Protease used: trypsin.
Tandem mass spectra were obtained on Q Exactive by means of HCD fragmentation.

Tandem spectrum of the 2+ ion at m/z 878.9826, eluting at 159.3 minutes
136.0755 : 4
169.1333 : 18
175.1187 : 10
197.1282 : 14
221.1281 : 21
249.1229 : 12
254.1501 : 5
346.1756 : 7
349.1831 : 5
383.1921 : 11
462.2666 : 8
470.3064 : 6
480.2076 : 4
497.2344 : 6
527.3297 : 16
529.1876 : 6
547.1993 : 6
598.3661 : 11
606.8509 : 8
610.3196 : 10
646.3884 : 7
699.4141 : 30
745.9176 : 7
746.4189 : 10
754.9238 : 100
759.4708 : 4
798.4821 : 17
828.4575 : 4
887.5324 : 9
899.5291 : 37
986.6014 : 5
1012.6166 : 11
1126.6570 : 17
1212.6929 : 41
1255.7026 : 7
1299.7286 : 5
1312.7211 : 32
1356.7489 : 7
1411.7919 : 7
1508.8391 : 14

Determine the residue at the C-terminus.
Arginine (R)

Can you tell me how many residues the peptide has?
Peptide length = 17 residues.

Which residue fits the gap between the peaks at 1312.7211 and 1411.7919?
It works out to 99.0708, which fits valine (V) (residue mass 99.0684).

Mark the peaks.
y1 175.1187; y4 470.3064; y5 527.3297; y6 598.3661; y7 699.4141; y8 798.4821; y9 899.5291; y10 1012.6166; y11 1126.6570; y12 1255.7026; y13 1312.7211; y14 1411.7919; y15 1508.8391; y15(2+) 754.9238; y16(2+) 828.4575; b2 249.1229; b3 346.1756; y15-H2O(2+) 745.9176; a2 221.1281; int PV-CO 169.1333; int PV 197.1282; int PVG 254.1501; int PVGE 383.1921; int PVGEN 497.2344; int PVGENL 610.3196; y15-H2O(2+)+i 746.4189

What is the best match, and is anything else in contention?
TFPVGENLTVTAGPVVR, confident, 99%

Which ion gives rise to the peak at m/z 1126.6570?
Peak m/z 1126.6570 -> y11: the last 11 residues (NLTVTAGPVVR), charge 1+.

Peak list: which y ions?
y1, y4, y5, y6, y7, y8, y9, y10, y11, y12, y13, y14, y15 and y16.